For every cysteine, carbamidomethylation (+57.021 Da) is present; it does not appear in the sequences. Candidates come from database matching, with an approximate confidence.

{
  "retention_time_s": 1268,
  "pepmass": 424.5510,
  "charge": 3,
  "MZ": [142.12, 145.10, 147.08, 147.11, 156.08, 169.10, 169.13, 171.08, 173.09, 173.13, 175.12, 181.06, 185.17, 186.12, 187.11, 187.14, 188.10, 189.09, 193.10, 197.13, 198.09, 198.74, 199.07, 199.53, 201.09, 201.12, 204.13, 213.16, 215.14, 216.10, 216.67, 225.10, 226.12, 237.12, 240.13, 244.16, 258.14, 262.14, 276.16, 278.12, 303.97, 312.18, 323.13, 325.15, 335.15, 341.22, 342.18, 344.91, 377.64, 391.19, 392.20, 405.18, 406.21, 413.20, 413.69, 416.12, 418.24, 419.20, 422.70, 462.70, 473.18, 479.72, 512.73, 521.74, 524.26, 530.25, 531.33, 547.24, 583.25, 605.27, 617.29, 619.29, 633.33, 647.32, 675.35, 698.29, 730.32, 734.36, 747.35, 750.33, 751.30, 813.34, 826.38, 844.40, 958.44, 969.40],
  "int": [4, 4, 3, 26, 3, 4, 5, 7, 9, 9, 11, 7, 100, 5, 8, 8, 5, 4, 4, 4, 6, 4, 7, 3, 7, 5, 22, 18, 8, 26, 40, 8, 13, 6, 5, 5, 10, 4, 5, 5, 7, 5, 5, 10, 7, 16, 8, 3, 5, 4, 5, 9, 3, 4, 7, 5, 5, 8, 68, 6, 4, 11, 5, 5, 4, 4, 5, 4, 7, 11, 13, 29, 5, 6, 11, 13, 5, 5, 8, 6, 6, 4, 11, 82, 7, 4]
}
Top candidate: VITNPQGHYDK
Match confidence: 99%
Not ruled out: none found
Modified residues: none; Formula: C56H86N16O18; Precursor error: +0.4 ppm; Matched intensity: 52%; Order taken from the database: V1-I2, G7-Y9
Peak annotations: 147.11 is y1 | 185.17 is a2 | 187.14 is internal-IT-CO | 188.10 is internal-TN-CO | 197.13 is internal-IT-H2O | 198.09 is internal-TN-H2O | 213.16 is b2 | 215.14 is internal-IT | 216.10 is internal-TN | 226.12 is internal-PQ | 262.14 is y2 | 413.69 is y7-H2O++ | 422.70 is y7++ | 473.18 is internal-GHYD | 479.72 is y8++ | 530.25 is y9++ | 619.29 is y5 | 698.29 is internal-PQGHYD | 730.32 is y6-NH3 | 747.35 is y6 | 826.38 is y7-H2O | 844.40 is y7 | 958.44 is y8

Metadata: Sample from Bos taurus. Digestion protease: trypsin. Which instrument and fragmentation? Q Exactive and HCD.